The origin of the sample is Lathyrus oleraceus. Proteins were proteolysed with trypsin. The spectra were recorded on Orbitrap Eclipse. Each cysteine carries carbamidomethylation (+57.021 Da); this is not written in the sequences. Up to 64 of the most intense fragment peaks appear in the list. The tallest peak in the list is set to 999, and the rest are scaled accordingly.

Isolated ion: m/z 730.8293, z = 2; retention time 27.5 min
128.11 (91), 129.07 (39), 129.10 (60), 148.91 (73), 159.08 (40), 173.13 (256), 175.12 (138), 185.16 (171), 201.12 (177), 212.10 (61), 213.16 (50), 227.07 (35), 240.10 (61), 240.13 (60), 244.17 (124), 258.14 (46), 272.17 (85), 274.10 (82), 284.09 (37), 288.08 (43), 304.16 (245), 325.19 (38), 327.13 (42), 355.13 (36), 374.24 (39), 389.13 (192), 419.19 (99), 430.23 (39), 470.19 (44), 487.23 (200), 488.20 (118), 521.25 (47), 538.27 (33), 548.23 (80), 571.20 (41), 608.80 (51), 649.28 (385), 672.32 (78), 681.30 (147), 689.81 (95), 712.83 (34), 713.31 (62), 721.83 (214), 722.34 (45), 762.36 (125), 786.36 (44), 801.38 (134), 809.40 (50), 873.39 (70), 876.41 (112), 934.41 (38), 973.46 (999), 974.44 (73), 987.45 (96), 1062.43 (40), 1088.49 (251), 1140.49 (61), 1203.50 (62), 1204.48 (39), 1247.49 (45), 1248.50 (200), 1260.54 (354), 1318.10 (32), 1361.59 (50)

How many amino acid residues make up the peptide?
The peptide has 13 residues.

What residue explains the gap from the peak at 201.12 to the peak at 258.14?
Gap of 57.02 observed, consistent with residue mass 57.02 for glycine (G).

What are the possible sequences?
- VTGDDPNLTEDER (prob. 99%)

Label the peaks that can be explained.
175.12 y1 +R; 304.16 y2 +E; 419.19 y3 +D; 548.23 y4 +E; 649.28 y5 +T; 762.36 y6 +L; 876.41 y7 +N; 973.46 y8 +P; 487.23 y8 2+; 1088.49 y9 +D; 1260.54 y11 +GD; 1361.59 y12 +T; 681.30 y12 2+; 201.12 b2 +VT; 258.14 b3 +G; 488.20 b5 +DD; 240.13 b3-H2O; 470.19 b5-H2O; 173.13 a2; 721.83 p-H2O 2+; 159.08 int(TG); 212.10 int(PN); 274.10 int(TGD); 288.08 int(GDD); 325.19 int(PNL); 389.13 int(TGDD)

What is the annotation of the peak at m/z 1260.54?
m/z 1260.54 is labelled y11, which refers to the last 11 residues (GDDPNLTEDER), charge 1+.

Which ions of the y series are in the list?
y1, y2, y3, y4, y5, y6, y7, y8, y9, y11 and y12.

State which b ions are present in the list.
b2, b3 and b5.

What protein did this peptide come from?
Dual specificity protein phosphatase 4 (KIW84_064721, A0A9D5ABG6, Pisum sativum), residues 358 to 370.